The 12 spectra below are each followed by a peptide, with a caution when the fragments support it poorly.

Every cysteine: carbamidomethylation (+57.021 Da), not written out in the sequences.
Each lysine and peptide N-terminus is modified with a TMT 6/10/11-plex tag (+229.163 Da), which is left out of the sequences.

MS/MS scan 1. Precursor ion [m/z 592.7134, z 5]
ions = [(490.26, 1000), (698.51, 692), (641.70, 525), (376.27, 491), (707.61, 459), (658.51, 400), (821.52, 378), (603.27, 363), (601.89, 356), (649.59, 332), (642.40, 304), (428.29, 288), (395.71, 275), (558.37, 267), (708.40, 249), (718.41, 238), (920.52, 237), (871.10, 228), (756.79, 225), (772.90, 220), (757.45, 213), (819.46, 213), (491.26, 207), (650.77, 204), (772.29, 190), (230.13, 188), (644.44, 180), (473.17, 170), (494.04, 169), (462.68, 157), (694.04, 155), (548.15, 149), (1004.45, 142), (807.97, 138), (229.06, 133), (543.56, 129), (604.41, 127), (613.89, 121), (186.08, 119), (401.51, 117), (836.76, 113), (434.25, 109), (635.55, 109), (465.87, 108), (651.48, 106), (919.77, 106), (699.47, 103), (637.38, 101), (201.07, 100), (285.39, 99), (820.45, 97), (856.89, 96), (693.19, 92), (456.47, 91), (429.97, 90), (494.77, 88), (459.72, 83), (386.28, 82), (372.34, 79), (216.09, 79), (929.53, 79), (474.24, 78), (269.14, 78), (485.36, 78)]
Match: QGHRPLS[Phospho]QSIVEAGSVGQTDLNK (confidence 0.95)
Elemental formula: C117[13C]8H210N35[15N]2O43P; Calculated mass: 2958.5330 Da; Share of listed intensity explained: 41%
Peaks accounted for: y1 376.27, y2 490.26, y3 603.27, y4 718.41, y5 819.46, y7 1004.45, b6^2 459.72, b10^2 707.61, b11^2 756.79, b12^2 821.52, b13^2 856.89, b8-H3PO4^2 558.37, b9-H3PO4^2 601.89, b10-H3PO4^2 658.51, b13-H3PO4^2 807.97, y2 isotope 491.26, y3 isotope 604.41, y5 isotope 820.45

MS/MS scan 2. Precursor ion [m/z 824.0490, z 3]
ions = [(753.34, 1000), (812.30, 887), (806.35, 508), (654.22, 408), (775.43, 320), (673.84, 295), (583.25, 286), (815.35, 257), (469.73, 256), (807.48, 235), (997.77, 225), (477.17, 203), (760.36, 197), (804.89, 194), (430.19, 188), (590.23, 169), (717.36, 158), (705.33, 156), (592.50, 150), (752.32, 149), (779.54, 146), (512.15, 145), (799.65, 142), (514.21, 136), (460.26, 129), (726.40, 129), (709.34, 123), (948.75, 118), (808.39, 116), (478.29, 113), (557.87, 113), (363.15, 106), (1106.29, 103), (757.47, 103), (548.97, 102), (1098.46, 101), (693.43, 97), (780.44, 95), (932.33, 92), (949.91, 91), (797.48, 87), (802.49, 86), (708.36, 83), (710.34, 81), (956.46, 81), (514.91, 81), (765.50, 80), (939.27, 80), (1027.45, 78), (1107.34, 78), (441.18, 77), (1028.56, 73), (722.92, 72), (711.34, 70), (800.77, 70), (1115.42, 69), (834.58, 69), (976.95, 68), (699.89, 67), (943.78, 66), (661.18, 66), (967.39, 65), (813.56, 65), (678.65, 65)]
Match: unassigned

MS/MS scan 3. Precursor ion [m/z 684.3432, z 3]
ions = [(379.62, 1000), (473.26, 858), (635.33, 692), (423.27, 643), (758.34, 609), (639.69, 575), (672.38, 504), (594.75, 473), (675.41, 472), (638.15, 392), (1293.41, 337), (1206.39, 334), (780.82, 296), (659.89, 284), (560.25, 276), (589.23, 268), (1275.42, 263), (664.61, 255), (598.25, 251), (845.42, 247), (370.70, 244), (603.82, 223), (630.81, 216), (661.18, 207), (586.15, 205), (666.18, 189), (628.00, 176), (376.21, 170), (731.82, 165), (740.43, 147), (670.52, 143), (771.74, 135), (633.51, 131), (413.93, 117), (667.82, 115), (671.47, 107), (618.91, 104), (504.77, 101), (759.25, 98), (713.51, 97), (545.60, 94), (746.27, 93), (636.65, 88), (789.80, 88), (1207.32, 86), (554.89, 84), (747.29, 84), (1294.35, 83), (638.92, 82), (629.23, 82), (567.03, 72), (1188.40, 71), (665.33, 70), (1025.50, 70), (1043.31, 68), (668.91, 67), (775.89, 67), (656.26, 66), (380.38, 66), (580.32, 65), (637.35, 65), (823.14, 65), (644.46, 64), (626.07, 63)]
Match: YSPTS[Phospho]PTYSPTSPK (confidence 0.75) or YS[Phospho]PTSPTYSPTSPK (confidence 0.10) or YSPTSPT[Phospho]YSPTSPK (confidence 0.10)
Positional isomers that this scan does not fully resolve.
Peaks accounted for (best match): y1 376.21, y2 473.26, y3 560.25, y4 661.18, y5 758.34, y5^2 379.62, y6 845.42, y7^2 504.77, b7 1043.31, b8 1206.39, b9 1293.41, b11^2 746.27, b7-H2O 1025.50, b8-H2O 1188.40, b8-H3PO4^2 554.89, b9-H2O 1275.42, b9-H3PO4^2 598.25, y6^2 or b5^2 423.27, b8-H2O^2 or y9-H2O^2 594.75, b8^2 or y9^2 603.82, b9-H2O^2 or y10-H3PO4^2 638.15, y13-H3PO4^2 or b12-H2O^2 780.82, b12^2 or b13-H3PO4^2 789.80, y5 isotope 759.25, b8 isotope 1207.32, b9 isotope 1294.35

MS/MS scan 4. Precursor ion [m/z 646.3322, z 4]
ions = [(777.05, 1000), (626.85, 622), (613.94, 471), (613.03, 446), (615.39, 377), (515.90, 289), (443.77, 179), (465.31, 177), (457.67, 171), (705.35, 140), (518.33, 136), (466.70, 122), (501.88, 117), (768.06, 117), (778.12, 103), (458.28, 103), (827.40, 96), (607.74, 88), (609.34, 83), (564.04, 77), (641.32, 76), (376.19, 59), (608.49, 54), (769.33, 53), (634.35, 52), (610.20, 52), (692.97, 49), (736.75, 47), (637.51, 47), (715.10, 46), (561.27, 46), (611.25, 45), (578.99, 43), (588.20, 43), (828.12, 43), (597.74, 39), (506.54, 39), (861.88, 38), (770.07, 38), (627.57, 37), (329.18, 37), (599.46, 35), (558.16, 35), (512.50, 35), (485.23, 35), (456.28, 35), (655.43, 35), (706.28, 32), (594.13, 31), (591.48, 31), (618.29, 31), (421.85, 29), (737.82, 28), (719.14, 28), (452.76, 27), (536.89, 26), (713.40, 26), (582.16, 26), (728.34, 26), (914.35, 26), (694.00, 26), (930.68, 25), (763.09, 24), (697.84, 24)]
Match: VVGSS[Phospho]PGHPAVQVESHSGGQK (confidence 0.80) or VVGS[Phospho]SPGHPAVQVESHSGGQK (confidence 0.20)
Positional isomers that this scan does not fully resolve.
Peaks accounted for (best match): y1 376.19, y3 561.27, y4 618.29, y5 705.35, y7^2 465.31, y13^2 777.05, y13^3 518.33, y16^3 615.39, b1 329.18, b3 485.23, b14^2 827.40, b16^3 626.85, y13-H2O^2 768.06, b8-H3PO4^2 466.70, y5 isotope 706.28

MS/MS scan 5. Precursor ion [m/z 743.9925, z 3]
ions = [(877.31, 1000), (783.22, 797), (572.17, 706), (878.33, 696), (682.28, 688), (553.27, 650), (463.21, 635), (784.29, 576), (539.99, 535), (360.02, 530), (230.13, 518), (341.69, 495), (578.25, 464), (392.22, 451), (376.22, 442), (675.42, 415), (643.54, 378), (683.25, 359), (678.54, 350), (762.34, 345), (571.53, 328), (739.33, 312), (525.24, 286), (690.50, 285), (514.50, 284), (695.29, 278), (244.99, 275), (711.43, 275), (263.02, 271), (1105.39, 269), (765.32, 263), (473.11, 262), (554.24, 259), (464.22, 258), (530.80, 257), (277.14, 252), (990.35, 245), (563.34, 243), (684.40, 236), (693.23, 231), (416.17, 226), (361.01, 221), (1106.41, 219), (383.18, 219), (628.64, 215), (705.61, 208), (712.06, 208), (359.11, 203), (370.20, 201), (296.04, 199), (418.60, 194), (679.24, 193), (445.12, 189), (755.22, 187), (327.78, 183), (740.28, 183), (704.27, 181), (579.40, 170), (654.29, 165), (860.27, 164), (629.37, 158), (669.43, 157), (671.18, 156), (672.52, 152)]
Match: EGHETPM[Oxidation]DIDS[Phospho]DDSK (confidence 0.95)
Elemental formula: C82[13C]8H143N20[15N]2O39PS; Calculated mass: 2228.9550 Da; Share of listed intensity explained: 53%
Peaks accounted for: y1 376.22, y2 463.21, y3 578.25, y4 693.23, y5 860.27, b1 359.11, b2 416.17, b3 553.27, b3^2 277.14, b4 682.28, b4^2 341.69, b5 783.22, b5^2 392.22, b7^2 514.50, b8^2 572.17, y5-H3PO4 762.34, y6-H3PO4 877.31, b5-H2O 765.32, a3 525.24, a4 654.29, y10-H3PO4^2 or y9^2 675.42, prec-H3PO4^3 711.43, y2 isotope 464.22, b3 isotope 554.24, y3 isotope 579.40, b4 isotope 683.25, y6-H3PO4 isotope 878.33

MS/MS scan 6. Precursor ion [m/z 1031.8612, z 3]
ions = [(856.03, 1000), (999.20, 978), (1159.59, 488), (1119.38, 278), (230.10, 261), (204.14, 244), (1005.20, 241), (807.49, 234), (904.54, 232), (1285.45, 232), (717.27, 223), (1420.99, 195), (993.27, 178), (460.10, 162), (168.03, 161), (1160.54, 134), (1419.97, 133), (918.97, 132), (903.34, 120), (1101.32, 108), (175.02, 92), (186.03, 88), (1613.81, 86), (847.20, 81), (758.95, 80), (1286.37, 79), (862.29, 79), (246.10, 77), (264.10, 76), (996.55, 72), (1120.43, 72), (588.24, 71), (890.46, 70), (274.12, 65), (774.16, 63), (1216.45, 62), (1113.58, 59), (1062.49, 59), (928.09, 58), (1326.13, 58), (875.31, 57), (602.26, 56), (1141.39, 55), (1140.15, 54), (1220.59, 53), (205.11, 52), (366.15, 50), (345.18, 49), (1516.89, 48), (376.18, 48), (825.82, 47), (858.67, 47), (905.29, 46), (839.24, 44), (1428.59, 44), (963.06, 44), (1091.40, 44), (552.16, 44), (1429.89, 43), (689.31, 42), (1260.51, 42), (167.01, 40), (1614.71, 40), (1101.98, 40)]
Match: DDQEWESPS[Phospho]PPKPTVFISGVIAR (confidence 0.95)
Elemental formula: C131[13C]8H216N31[15N]2O44P; Calculated mass: 3092.5626 Da; Share of listed intensity explained: 68%
Peaks accounted for: y1 175.02, y2 246.10, y4^2 230.10, y6 602.26, y8 862.29, y10 1062.49, y11 1159.59, y12 1516.89, y12^2 758.95, y13 1613.81, y13^2 807.49, y14^2 856.03, b1 345.18, b2 460.10, b3 588.24, b4 717.27, b5 903.34, b7 1119.38, b8 1216.45, y15-H3PO4^2 890.46, y19-H3PO4^2 1140.15, y22-H3PO4^2 1326.13, b7-H2O 1101.32, b9-H3PO4 1285.45, b12-H3PO4^2 918.97, a4 689.31, a5 875.31, a7 1091.40, prec-H3PO4^3 999.20, b7 isotope 1120.43, y11 isotope 1160.54, b9-H3PO4 isotope 1286.37, y13 isotope 1614.71

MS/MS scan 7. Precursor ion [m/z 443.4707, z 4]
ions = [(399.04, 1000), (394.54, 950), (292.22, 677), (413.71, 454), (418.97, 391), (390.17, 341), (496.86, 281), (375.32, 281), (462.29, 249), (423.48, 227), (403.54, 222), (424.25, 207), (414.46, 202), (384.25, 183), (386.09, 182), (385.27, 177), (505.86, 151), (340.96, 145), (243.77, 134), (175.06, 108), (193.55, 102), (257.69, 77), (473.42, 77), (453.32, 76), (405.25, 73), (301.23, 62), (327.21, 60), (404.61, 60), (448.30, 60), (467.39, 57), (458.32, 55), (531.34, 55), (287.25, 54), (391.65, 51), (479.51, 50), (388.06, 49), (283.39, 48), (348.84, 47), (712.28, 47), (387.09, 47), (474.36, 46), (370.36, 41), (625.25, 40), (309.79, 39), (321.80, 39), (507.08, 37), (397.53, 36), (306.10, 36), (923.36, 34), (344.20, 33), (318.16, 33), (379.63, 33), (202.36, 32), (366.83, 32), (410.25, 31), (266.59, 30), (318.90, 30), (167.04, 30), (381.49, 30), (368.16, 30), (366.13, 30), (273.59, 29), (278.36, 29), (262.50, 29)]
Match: RQS[Phospho]PS[Phospho]PSTRPIR (confidence 0.90) or RQS[Phospho]PSPS[Phospho]TRPIR (confidence 0.05)
Positional isomers that this scan does not fully resolve.
Elemental formula: C65[13C]4H122N23[15N]O26P2; Calculated mass: 1769.8542 Da; Share of listed intensity explained: 34%
Peaks accounted for (best match): y1 175.06, y6^3 243.77, y7^2 413.71, b1 386.09, b4^2 390.17, y8-H3PO4^2 448.30, y9-H3PO4^2 496.86, b3-H3PO4^2 292.22, b1^2 or y3^2 193.55, b4-H3PO4^2 or b3^2 340.96, prec-H3PO4^4 418.97, b1 isotope 387.09

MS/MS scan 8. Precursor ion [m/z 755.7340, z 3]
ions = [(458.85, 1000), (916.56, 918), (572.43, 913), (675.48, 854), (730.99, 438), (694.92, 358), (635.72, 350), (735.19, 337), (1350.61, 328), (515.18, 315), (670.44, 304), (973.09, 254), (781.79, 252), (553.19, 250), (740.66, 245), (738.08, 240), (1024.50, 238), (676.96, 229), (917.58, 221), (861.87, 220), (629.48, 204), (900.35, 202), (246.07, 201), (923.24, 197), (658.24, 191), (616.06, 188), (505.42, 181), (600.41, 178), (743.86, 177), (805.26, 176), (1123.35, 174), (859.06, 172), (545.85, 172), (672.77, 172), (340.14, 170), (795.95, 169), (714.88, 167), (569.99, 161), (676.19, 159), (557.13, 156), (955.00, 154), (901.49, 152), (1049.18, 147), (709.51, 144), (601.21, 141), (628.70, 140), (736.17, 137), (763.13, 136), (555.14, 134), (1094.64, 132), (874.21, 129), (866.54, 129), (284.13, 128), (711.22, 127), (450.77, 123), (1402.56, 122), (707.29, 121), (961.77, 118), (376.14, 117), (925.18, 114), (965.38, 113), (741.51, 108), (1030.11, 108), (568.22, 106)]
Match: no reliable match

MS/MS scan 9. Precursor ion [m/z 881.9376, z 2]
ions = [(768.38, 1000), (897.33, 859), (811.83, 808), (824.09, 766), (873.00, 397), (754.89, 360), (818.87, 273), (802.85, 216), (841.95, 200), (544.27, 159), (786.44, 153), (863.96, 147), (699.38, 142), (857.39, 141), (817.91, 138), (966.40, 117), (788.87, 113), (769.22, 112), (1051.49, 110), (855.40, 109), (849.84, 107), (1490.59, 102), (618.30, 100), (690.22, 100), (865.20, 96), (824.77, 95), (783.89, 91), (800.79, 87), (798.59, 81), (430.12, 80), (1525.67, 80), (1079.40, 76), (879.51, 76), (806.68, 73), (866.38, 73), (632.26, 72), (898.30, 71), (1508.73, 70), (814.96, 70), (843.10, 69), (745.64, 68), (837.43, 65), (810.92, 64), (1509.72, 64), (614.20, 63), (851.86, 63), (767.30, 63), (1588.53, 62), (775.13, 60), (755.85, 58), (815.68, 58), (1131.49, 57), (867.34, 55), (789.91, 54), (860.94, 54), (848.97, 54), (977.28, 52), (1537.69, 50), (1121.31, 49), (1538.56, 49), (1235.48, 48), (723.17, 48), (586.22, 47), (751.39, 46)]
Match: AERLS[Phospho]PPAPSGSER (confidence 0.50) or AERLSPPAPSGS[Phospho]ER (confidence 0.30) or AERLSPPAPS[Phospho]GSER (confidence 0.20)
Positional isomers that this scan does not fully resolve.
Peaks accounted for (best match): y6 632.26, y9 897.33, b3 586.22, b4 699.38, b8 1131.49, y6-H2O 614.20, y9-H2O 879.51, y10-H3PO4 966.40, y11-H3PO4 1079.40, y12-H3PO4 1235.48, y12-H3PO4^2 618.30, b5-H3PO4 768.38, b13-H3PO4 1490.59, b2 or y4-H2O 430.12, prec-H2O^2 873.00, b5-H3PO4 isotope 769.22, y9 isotope 898.30

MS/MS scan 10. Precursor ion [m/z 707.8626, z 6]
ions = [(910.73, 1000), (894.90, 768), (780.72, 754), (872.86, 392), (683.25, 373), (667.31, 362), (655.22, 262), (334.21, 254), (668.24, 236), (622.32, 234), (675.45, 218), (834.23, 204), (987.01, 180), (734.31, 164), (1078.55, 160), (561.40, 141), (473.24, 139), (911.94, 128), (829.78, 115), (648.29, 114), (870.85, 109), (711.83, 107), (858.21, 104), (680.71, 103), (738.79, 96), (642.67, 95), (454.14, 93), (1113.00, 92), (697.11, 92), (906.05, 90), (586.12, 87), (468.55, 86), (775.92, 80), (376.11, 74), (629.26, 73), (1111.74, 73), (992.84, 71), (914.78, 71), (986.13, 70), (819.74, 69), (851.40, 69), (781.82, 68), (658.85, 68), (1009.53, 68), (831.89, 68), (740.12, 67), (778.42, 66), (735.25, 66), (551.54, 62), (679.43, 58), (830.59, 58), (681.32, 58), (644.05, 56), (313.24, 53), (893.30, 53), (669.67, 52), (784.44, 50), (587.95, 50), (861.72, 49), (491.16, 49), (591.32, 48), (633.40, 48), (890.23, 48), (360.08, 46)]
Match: unknown

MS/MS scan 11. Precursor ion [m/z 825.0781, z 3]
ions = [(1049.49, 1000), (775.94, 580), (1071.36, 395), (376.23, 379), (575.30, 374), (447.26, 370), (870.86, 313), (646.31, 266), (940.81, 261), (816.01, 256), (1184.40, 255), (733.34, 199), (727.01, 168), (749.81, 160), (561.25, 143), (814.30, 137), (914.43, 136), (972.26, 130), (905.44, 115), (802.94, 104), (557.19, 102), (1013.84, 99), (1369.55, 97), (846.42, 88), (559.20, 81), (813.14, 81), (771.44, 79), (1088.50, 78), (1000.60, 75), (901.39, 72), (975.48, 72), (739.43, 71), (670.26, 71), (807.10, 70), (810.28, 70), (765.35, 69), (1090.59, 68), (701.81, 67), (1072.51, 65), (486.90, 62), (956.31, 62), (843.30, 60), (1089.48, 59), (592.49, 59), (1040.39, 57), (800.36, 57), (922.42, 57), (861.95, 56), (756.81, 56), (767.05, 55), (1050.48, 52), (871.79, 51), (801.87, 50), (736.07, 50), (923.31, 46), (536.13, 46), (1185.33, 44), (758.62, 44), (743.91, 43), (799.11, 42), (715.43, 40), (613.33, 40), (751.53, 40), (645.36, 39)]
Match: SNSS[Phospho]SEAVLGQEELSAQAK (confidence 0.35) or SNS[Phospho]SSEAVLGQEELSAQAK (confidence 0.35) or SNSSS[Phospho]EAVLGQEELSAQAK (confidence 0.25) or S[Phospho]NSSSEAVLGQEELSAQAK (confidence 0.05)
Positional isomers that this scan does not fully resolve.
Peaks accounted for (best match): y1 376.23, y2 447.26, y3 575.30, y4 646.31, y5 733.34, y6 846.42, y7 975.48, y10^2 645.36, y11^2 701.81, y12^2 751.53, b7 972.26, b8 1071.36, b9 1184.40, b11 1369.55, b12^2 749.81, b13^2 814.30, b14^2 870.86, b15^2 914.43, b17^2 1013.84, b18^2 1049.49, y3-H2O 557.19, y5-H2O 715.43, b13-H3PO4^2 765.35, b14-H2O^2 861.95, b15-H2O^2 905.44, b16-H2O^2 940.81, b18-H3PO4^2 1000.60, b18-H2O^2 1040.39, b8 isotope 1072.51, b9 isotope 1185.33

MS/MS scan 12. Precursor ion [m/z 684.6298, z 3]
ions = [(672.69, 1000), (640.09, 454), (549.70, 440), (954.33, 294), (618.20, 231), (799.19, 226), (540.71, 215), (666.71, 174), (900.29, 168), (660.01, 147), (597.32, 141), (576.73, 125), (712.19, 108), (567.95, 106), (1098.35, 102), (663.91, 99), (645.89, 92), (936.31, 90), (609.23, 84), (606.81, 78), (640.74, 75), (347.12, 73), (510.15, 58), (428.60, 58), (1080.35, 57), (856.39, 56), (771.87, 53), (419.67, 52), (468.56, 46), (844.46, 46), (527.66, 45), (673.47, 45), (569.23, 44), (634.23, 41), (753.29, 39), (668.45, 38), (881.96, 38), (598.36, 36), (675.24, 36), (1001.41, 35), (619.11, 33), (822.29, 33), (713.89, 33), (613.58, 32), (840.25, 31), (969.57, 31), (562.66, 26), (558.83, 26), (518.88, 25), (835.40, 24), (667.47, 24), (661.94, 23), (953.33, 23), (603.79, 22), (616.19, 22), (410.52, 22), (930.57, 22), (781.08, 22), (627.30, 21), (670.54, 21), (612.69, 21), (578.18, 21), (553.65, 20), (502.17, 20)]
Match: LES[Phospho]GGSNPTTSDSYGDR (confidence 0.70) or LESGGS[Phospho]NPTTSDSYGDR (confidence 0.25)
Positional isomers that this scan does not fully resolve.
Peaks accounted for (best match): y3 347.12, y4 510.15, y5 597.32, y6 712.19, y7 799.19, y8 900.29, y9 1001.41, y10 1098.35, y10^2 549.70, y11^2 606.81, b5 753.29, b6 840.25, b7 954.33, b9^2 576.73, b10^2 627.30, y10-H2O^2 540.71, b6-H2O 822.29, b7-H3PO4 856.39, b7-H2O 936.31, b8-H3PO4 953.33, b9-H3PO4^2 527.66, b9-H2O^2 567.95, b10-H3PO4^2 578.18, b10-H2O^2 618.20

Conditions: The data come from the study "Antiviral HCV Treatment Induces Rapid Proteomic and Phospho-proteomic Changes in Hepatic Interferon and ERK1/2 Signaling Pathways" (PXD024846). The biological source of the sample is Homo sapiens. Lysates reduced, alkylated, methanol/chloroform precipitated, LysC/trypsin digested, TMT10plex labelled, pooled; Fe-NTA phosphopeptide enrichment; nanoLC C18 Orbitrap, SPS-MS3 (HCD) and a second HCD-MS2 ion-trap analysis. Acquired on Orbitrap Fusion. The fragment scans are low resolution (about ±0.5 m/z).